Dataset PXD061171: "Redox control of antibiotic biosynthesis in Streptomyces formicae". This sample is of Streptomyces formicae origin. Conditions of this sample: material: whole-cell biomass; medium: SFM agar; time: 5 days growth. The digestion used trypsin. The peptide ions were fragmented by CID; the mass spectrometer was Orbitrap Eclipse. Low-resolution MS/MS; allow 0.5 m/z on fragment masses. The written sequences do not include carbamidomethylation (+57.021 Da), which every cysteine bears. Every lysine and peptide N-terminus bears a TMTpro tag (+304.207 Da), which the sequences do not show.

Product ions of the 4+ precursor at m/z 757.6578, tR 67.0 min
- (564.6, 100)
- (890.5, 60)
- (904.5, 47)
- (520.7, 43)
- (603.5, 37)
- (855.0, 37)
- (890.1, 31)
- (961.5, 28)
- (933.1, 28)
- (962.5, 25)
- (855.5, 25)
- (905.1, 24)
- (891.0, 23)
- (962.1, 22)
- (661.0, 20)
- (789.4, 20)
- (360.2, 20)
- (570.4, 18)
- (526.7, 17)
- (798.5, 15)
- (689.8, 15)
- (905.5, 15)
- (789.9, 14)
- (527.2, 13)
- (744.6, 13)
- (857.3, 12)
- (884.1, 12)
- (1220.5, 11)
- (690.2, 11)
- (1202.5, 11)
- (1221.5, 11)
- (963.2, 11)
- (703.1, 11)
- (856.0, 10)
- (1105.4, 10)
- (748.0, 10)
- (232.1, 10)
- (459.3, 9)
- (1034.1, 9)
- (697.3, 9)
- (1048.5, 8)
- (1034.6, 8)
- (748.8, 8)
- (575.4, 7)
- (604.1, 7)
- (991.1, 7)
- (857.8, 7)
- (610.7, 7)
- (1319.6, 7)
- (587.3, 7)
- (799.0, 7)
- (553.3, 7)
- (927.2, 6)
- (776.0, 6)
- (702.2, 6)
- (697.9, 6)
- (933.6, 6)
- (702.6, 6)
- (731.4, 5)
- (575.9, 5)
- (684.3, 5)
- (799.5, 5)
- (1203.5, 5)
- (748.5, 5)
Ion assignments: 904.5 [y8] | 855.0 [b10²⁺] | 961.5 [y9] | 962.1 [b12²⁺] | 789.4 [y7] | 360.2 [y3] | 798.5 [b9²⁺] | 1220.5 [y12] | 1202.5 [y12-H2O] | 1221.5 [y12 M+1] | 1105.4 [y11] | 748.0 [b8²⁺] | 232.1 [y2] | 459.3 [y4] | 1034.1 [b14²⁺] | 697.3 [b7²⁺] | 1048.5 [y10] | 575.4 [b5²⁺] | 610.7 [y12²⁺] | 1319.6 [y13] | 587.3 [y5] | 553.3 [y11²⁺] | 702.2 [y6] | 684.3 [y6-H2O]
Candidate: VVITKDETTIVDGSGDSDQVQGR
Assignment confidence: 99%
Precursor mass error: +0.1 ppm; Cleavages seen: 16 of 22; Source protein: Chaperonin GroEL (groEL, A0A291QB28); Protein positions: 321-343; Protein's organism: Streptomyces formicae; Order not fixed by the main ion series: V1-K5, D6-E7, G22-R23